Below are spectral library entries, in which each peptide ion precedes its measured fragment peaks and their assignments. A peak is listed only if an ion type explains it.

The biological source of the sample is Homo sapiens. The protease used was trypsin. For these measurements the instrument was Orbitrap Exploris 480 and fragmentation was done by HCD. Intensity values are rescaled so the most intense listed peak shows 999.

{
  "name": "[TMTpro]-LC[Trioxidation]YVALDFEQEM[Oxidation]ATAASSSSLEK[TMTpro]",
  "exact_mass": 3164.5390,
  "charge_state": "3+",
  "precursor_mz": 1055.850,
  "msms": [[120.081, 447, "imm F"], [136.075, 153, "imm Y"], [155.081, 71, "int. AT-18"], [173.092, 61, "int. AT"], [219.080, 75, "int. M[Oxidation]A"], [240.098, 67, "int. EQ-18"], [258.108, 210, "int. EQ"], [259.074, 76, "int. EM[Oxidation]-18"], [277.085, 76, "int. EM[Oxidation]"], [277.118, 77, "int. FE"], [300.155, 67, "int. ALD"], [305.214, 247, "intact tag"], [390.303, 113, "a1"], [405.143, 91, "int. QEM[Oxidation]"], [405.176, 54, "int. FEQ"], [418.298, 902, "b1"], [451.319, 658, "y1"], [562.349, 60, "y2-18"], [569.291, 795, "b2"], [580.361, 536, "y2"], [693.445, 262, "y3"], [704.360, 434, "a3"], [732.354, 999, "b3"], [780.478, 364, "y4"], [831.422, 689, "b4"], [867.509, 421, "y5"], [902.459, 467, "b5"], [954.541, 397, "y6"], [1015.543, 104, "b6"], [1023.560, 62, "y7-18"], [1041.574, 464, "y7"], [1112.611, 370, "y8"], [1130.576, 84, "b7"], [1183.646, 257, "y9"], [1284.694, 125, "y10"], [1355.730, 57, "y11"]]
}
Est. probability: 90%